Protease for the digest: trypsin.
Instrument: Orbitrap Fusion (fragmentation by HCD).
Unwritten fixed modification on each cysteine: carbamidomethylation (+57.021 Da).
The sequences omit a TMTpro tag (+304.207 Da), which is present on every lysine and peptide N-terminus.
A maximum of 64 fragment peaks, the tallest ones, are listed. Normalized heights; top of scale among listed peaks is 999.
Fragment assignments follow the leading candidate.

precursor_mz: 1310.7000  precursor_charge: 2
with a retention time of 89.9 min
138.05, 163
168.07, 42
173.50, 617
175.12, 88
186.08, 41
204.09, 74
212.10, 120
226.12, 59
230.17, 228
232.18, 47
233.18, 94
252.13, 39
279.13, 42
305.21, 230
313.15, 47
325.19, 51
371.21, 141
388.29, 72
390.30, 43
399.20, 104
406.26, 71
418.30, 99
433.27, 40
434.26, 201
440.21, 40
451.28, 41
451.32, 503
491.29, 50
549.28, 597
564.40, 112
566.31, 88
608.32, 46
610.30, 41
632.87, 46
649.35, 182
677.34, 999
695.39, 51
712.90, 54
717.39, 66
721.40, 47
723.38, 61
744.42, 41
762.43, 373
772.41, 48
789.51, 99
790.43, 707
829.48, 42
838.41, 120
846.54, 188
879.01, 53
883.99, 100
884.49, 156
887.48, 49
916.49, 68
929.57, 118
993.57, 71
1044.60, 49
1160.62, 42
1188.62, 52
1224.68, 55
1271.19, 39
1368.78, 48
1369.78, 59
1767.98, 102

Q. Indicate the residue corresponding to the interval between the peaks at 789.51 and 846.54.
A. Difference 57.03, in line with glycine (G) (residue mass 57.02).

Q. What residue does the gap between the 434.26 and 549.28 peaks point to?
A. A residue mass of 115.03, that of aspartate (D), matches the observed gap of 115.02.

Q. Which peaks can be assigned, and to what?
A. 451.32: y1 +K | 564.40: y2 +L | 789.51: y4 +PQ | 846.54: y5 +G | 993.57: y6 +M(ox) | 434.26: b1 +E | 549.28: b2 +D | 677.34: b3 +Q | 790.43: b4 +L | 887.48: b5 +P | 1188.62: b8 +PGF | 929.57: y6-CH4SO | 1044.60: y7-CH4SO | 1368.78: y10-CH4SO | 772.41: b4-H2O | 406.26: a1 | 649.35: a3 | 762.43: a4 | 1160.62: a8 | 212.10: internal-PN | 226.12: internal-PQ | 252.13: internal-PPG | 325.19: internal-PNI | 399.20: internal-PPGF | 440.21: internal-PNID | 610.30: internal-PPGFPN | 305.21: whole tag | 1369.78: y10-CH4SO isotope

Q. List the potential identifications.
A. EDQLPPGFPNIDM(ox)GPQLK (0.99)